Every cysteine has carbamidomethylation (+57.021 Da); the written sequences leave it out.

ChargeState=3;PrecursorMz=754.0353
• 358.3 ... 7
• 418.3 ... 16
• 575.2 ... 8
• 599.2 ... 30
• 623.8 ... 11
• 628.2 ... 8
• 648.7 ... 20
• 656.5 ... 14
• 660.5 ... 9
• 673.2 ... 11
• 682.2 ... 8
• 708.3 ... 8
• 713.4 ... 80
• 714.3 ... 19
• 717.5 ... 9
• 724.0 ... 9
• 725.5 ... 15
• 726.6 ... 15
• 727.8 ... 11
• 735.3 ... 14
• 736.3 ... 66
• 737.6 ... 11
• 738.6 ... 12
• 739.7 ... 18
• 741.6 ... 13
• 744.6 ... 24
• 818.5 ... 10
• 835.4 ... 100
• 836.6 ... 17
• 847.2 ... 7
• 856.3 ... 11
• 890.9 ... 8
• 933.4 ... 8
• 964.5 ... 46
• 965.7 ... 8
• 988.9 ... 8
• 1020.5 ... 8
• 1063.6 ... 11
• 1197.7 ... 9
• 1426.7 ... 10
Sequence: SALRVEPEDAEVEPSNFAGSR
Probability: 0.90
Modifications: none; Calculated mass: 2259.0768 Da; Precursor mass error: +3.2 ppm; Matched intensity: 52%; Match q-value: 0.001; Protein: Zinc finger CCHC domain-containing protein 2 (Zcchc2, Q69ZB8)
Annotation: 738.6 = y7, 835.4 = y8, 418.3 = y8^2, 964.5 = y9, 1063.6 = y10, 656.5 = b6, 1197.7 = b11, 599.2 = b11^2, 648.7 = b12^2, 713.4 = b13^2, 818.5 = y8-17, 725.5 = y20^3 or a7, 836.6 = y8 13C

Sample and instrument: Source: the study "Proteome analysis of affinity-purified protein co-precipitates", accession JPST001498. The specimen is from Mus musculus. Retrovirally transduced 3T3-L1 pre-adipocytes; tandem immunoprecipitation with anti-FLAG then anti-human JMJD1A antibodies; eluted proteins analysed by LC-MS/MS on an LTQ Orbitrap Elite with spectrum counting. Conditions of this sample: strain: 3T3-L1; material: pre-adipocyte cells; treatment: bait: FLAG-tagged human JMJD1A; extract: tandem affinity purification (anti-FLAG then anti-JMJD1A). Digestion protease: trypsin. The data come from LTQ Orbitrap Elite. Fragment tolerance: 0.5 m/z.